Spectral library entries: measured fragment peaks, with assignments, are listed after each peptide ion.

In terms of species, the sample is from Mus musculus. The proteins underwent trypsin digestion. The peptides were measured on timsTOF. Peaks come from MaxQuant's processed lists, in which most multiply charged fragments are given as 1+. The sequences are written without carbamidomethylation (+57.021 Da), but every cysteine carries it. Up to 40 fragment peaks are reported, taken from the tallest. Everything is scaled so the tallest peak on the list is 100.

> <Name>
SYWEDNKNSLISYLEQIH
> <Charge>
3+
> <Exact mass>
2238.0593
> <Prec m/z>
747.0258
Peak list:
272.1730[100]
223.1087[97] <a2>
889.4467[63] <y7>
159.0923[58] <imm. W>
156.0775[52] <y1>
1121.6414[47]
639.3512[38] <y5>
1060.5924[33]
286.1406[32]
251.1036[30] <b2>
526.2649[30] <y4>
269.1622[29] <y2>
1124.4667[28] <b9>
371.1945[25] <int LEQ>
1002.5356[25] <y8>
802.4124[24] <y6>
1237.5544[22] <b10>
244.1665[17]
243.1335[15] <int LE>
229.1557[14]
355.2357[14]
242.1511[14] <int QI>
621.2906[14]
201.1244[13] <int SL>
1015.5031[13]
215.1401[13] <int LE-CO>
397.2217[12] <y3>
1106.4603[11] <b9-H2O>
734.3776[11]
197.1292[11]
364.1897[11] <int ISY>
244.1305[10]
175.1197[10]
173.1293[10] <int SL-CO>
183.1500[9]
380.1942[9] <y3-NH3>
199.1819[9]
261.1233[9]
171.1130[9]
1220.5520[8]
Probability: 0.99